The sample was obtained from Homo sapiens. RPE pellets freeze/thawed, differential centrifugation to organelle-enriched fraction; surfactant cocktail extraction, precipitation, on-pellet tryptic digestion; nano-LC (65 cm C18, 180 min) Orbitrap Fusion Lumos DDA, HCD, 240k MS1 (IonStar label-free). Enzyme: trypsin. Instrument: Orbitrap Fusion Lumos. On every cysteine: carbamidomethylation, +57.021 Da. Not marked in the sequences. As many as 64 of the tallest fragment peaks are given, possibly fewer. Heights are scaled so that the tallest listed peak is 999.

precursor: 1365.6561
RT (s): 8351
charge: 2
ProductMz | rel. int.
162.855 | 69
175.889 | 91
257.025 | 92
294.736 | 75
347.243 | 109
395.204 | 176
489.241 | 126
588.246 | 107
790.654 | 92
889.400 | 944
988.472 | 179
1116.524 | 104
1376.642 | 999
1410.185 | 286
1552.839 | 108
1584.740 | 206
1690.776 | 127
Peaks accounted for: y5 489.24, y9 889.40, y10 988.47, y11 1116.52, y13 1376.64
Sequence: LLSYMGLDFNSLPYQVPTSDEGGAR
Certainty: 90%
Runners-up: nothing close
Modifications: none
Molecular formula: C121H184N30O40S
Calculated monoisotopic mass: 2729.3007 Da
Matched intensity: 60%
Cleavages seen: 5 of 24
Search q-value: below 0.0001
Protein match: Calcium-binding and coiled-coil domain-containing protein 2 (CALCOCO2, Q13137)
Position in protein: 345-369
Species: Homo sapiens
Order not fixed by the main ion series: L1-L12, P13-Y14, P17-D20, E21-R25